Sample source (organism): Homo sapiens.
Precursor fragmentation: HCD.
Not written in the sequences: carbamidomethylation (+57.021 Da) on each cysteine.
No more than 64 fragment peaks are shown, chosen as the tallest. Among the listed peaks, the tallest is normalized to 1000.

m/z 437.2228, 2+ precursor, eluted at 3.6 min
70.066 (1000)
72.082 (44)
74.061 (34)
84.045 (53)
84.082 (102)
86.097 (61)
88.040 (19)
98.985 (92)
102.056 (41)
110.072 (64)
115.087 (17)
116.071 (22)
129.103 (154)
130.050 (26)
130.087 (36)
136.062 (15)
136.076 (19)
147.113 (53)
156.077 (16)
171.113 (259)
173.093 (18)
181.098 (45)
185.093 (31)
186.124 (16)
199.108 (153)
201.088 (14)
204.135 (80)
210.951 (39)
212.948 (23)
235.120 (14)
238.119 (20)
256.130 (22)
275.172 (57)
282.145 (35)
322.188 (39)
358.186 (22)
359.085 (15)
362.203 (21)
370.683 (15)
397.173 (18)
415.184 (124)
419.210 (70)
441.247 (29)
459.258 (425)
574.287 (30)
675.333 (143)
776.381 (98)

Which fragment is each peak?
y1 +K (147.113), y2 +G (204.135), y3 +A (275.172), y4 +S (362.203), y5 +P (459.258), y6 +N[Deamidated] (574.287), y7 +T (675.333), y8 +T (776.381), b2 +PT (199.108), b4 +TN[Deamidated] (415.184), y1-H2O (129.103), y1-NH3 (130.087), y2-H2O (186.124), y4-NH3(2+) (173.093), y5-H2O (441.247), b2-H2O (181.098), b3-H2O (282.145), b4-H2O (397.173), a2 (171.113), PS internal (185.093), PSA-H2O internal (238.119), PSA internal (256.130), immonium P (70.066), immonium T (74.061), immonium K-NH3 (84.082)

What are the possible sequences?
PTTN[Deamidated]PSAGK
Assignment confidence: 99%
Alternatives: n/a

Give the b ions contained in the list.
b2 and b4.

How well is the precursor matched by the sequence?
Theoretical m/z = 437.2193, thus error = +8.1 ppm.

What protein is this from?
Leucine-rich repeat-containing protein 47 (LRRC47, Q8N1G4), residues 534 to 542.

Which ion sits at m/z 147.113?
Ion y1 is the peak at m/z 147.113: the last residue (K), charge 1+.